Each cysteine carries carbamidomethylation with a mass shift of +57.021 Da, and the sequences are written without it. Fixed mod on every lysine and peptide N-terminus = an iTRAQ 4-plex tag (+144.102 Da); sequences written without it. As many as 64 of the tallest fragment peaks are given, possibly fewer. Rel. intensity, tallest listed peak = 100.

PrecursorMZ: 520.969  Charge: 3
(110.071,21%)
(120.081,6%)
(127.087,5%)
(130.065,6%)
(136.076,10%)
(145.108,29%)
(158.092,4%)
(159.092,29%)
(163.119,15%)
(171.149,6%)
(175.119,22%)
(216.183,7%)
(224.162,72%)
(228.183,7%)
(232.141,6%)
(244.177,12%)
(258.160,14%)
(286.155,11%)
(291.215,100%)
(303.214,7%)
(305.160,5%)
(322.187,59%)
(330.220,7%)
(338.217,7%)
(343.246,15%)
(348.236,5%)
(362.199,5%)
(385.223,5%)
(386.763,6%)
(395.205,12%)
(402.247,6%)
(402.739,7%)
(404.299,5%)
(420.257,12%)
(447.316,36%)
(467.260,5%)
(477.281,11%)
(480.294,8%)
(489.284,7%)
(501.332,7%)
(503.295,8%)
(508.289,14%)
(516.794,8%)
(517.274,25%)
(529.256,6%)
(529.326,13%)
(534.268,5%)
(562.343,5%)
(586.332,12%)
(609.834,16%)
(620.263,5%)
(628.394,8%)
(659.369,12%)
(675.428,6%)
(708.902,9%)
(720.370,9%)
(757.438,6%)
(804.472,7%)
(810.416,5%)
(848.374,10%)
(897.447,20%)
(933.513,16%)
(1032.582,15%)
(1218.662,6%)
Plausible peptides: {"VVWVEEIDKR": "possible", "VVWVEELDKR": "possible"}
Observed mass: 1559.885 Da
Peak identities (best match): 175.119 is y1, 447.316 is y2, 224.162 is y2 2+, 562.343 is y3, 675.428 is y4, 338.217 is y4 2+, 804.472 is y5, 402.739 is y5 2+, 933.513 is y6, 467.260 is y6 2+, 1032.582 is y7, 516.794 is y7 2+, 1218.662 is y8, 609.834 is y8 2+, 659.369 is y9 2+, 244.177 is b1, 343.246 is b2, 529.326 is b3, 628.394 is b4, 757.438 is b5, 158.092 is y1-NH3, 216.183 is a1, 501.332 is a3, 258.160 is internal VW-CO, 286.155 is internal VW, 385.223 is internal VWV, 159.092 is Imm-W, 145.108 is tag ion

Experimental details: Sample organism: Mus musculus. Cleaved with trypsin. Tandem mass spectra were obtained on Q Exactive.